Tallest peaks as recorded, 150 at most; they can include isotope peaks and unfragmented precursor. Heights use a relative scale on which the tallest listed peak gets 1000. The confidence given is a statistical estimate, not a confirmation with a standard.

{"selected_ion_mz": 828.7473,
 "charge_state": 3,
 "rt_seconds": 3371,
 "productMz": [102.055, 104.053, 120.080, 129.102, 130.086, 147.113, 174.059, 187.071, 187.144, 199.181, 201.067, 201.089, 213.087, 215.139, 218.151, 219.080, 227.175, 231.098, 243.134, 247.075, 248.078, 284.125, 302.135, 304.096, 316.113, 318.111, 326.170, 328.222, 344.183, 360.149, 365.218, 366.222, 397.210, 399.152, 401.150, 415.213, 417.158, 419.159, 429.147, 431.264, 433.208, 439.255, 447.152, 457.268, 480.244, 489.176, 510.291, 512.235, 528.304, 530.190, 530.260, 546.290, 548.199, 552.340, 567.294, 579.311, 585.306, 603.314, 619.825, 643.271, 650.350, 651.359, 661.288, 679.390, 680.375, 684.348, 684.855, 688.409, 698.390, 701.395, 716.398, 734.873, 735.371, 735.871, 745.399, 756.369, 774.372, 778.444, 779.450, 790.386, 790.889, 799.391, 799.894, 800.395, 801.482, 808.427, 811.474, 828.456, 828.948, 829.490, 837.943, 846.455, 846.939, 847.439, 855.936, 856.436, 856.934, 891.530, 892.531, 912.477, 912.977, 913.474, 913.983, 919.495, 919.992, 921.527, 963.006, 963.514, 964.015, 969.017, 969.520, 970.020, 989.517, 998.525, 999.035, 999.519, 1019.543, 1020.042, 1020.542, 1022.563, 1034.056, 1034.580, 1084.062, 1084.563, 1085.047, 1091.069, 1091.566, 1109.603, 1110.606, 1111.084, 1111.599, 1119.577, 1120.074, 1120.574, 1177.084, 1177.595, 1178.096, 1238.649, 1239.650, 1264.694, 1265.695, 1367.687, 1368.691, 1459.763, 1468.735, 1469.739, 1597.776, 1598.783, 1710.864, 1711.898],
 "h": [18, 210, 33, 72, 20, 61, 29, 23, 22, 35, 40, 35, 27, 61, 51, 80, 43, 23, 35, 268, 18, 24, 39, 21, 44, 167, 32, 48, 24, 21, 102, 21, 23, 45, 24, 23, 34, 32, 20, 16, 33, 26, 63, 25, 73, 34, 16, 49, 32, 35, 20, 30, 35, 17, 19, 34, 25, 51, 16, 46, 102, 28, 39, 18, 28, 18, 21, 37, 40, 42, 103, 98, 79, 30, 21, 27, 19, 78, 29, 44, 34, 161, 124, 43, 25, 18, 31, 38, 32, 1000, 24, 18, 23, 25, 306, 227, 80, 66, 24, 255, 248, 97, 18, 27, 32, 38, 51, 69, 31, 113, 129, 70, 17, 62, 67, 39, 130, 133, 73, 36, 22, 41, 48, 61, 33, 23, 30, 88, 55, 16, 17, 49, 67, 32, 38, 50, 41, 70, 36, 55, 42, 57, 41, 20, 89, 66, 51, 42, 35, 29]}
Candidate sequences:
1) MDAETLLLETEESMLKAVDFAK	secure
Chemical formula: C108H178N24O38S2
Calculated monoisotopic mass: 2483.2175 Da
Error: +1.0 ppm
Intensity explained: 68%
Source protein: Ribosome-recycling factor (frr, B2UKL9)
Protein's organism: Akkermansia muciniphila
Observed mass: 2483.220 Da
Residues whose order the peaks leave open: none
Peak assignments:
mz,ion
102.055,immonium E
104.053,immonium M
120.080,immonium F
129.102,y1-18
130.086,y1-17
147.113,y1
187.071,int DA
187.144,int TL-28
199.181,int LL-28
201.089,int AE
213.087,int ET-18
215.139,int TL
218.151,y2
219.080,a2
227.175,int LL
231.098,int ET
243.134,int LE
247.075,b2
248.078,b2 iso1
284.125,int AET-18
302.135,int AET
316.113,int DAE
318.111,b3
326.170,int ETL-18
328.222,int TLL
344.183,int ETL
365.218,y3
366.222,y3 iso1
417.158,int DAET
419.159,a4
429.147,b4-18
433.208,int AVDF
447.152,b4
457.268,int ETLL
480.244,y4
530.190,b5-18
548.199,b5
579.311,y5
619.825,y11(2+)
643.271,b6-18
650.350,y6
651.359,y6 iso1
661.288,b6
684.348,y12(2+)
684.855,y12(2+) iso1
734.873,y13(2+)
735.371,y13(2+) iso1
735.871,y13(2+) iso2
774.372,b7
778.444,y7
779.450,y7 iso1
790.386,y14-18(2+)
790.889,y14-18(2+) iso1
799.391,y14(2+)
799.894,y14(2+) iso1
800.395,y14(2+) iso2
855.936,y15(2+)
856.436,y15(2+) iso1
856.934,y15(2+) iso2
891.530,y8
892.531,y8 iso1
912.477,y16(2+)
912.977,y16(2+) iso1
913.474,y16(2+) iso2
913.983,y16(2+) iso3
969.017,y17(2+)
969.520,y17(2+) iso1
970.020,y17(2+) iso2
1019.543,y18(2+)
1020.042,y18(2+) iso1
1020.542,y18(2+) iso2
1022.563,y9
1084.062,y19(2+)
1084.563,y19(2+) iso1
1109.603,y10
1110.606,y10 iso1
1119.577,y20(2+)
1120.074,y20(2+) iso1
1120.574,y20(2+) iso2
1177.084,y21(2+)
1177.595,y21(2+) iso1
1178.096,y21(2+) iso2
1238.649,y11
1239.650,y11 iso1
1367.687,y12
1368.691,y12 iso1
1468.735,y13
1469.739,y13 iso1
1597.776,y14
1598.783,y14 iso1
1710.864,y15

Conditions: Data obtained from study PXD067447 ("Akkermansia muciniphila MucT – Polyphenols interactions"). Species: Akkermansia muciniphila ATCC BAA-835. Conditions of this sample: strain: MucT (ATCC BAA-835); material: cells; medium: basal medium; treatment: vehicle control; time: 12 h. Protein digestion was performed with trypsin. Mass spectrometer Orbitrap Exploris 480, fragmentation HCD.